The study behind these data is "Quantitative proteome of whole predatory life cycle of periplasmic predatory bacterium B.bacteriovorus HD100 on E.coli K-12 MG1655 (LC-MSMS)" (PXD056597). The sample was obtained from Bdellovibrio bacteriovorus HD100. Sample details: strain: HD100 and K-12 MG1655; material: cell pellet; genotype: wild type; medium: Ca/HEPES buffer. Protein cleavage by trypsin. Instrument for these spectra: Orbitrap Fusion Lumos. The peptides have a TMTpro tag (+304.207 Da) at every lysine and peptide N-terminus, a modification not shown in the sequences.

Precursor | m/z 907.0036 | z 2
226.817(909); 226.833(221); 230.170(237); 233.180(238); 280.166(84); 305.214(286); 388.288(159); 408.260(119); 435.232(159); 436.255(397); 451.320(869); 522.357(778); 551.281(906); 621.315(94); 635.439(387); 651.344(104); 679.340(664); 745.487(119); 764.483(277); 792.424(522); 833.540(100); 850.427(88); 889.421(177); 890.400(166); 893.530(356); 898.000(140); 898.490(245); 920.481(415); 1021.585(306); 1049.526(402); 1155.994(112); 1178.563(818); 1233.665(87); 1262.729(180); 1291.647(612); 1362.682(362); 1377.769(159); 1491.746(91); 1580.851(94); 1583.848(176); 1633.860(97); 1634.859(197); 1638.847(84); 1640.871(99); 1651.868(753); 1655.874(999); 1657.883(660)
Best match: MDQLQEEIAK [firm, 99%]
Mass error: -1.2 ppm | Intensity explained: 59% | Bond coverage: 9 of 9 | Measured neutral mass: 1811.993 Da | Stretches of unproven order: none
Fragment assignments: b2 at 551.281; y1 at 451.320; b7 at 1178.563; y2 at 522.357; b3 at 679.340; b8 at 1291.647; b4 at 792.424; b5 at 920.481; b6 at 1049.526; b1 at 436.255; y3 at 635.439; b9 at 1362.682; y5 at 893.530; y6 at 1021.585; whole tag at 305.214; y4 at 764.483; precursor-17^2 at 898.490; y8 at 1262.729; precursor-18^2 at 898.000; a1 at 408.260; a3 at 651.344